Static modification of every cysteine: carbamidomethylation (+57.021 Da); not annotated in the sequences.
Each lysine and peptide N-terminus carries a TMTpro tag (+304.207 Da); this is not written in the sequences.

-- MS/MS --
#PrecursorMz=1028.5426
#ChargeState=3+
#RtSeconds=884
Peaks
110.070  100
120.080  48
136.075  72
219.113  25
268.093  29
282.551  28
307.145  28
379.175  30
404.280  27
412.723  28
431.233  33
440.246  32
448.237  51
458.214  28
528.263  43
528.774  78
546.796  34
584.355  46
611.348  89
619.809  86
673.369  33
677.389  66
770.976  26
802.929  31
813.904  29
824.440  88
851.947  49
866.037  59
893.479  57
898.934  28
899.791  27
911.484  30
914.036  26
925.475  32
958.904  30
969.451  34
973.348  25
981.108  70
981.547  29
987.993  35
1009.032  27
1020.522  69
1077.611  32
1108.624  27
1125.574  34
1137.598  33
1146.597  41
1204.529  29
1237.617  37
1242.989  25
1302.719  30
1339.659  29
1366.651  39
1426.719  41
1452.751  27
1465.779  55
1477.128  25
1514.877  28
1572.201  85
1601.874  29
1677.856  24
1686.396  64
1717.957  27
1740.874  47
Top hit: TEAAFSYYEFLLHVQQQICK (prob. 0.90)
Monoisotopic mass: 3082.6083 Da
Explained intensity: 27%
Bond coverage: 8 of 19
From protein: Protein transport protein Sec24B (SEC24B, O95487)
Ion assignments:
110.070	H immonium
611.348	y2
824.440	b5
136.075	Y immonium
677.389	b4
893.479	b6-H2O
120.080	F immonium
1366.651	b9
1237.617	b8
911.484	b6
1339.659	y19^2
1108.624	y6
1717.957	y11

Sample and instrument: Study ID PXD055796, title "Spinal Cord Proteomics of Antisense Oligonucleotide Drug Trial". The sample derives from Homo sapiens. The sample: run type: fraction series; material: spinal cord tissue; extract: high-pH reversed-phase peptide fraction; fraction: 28. Proteins were proteolysed with trypsin. Recorded with HCD fragmentation (instrument: Orbitrap Astral).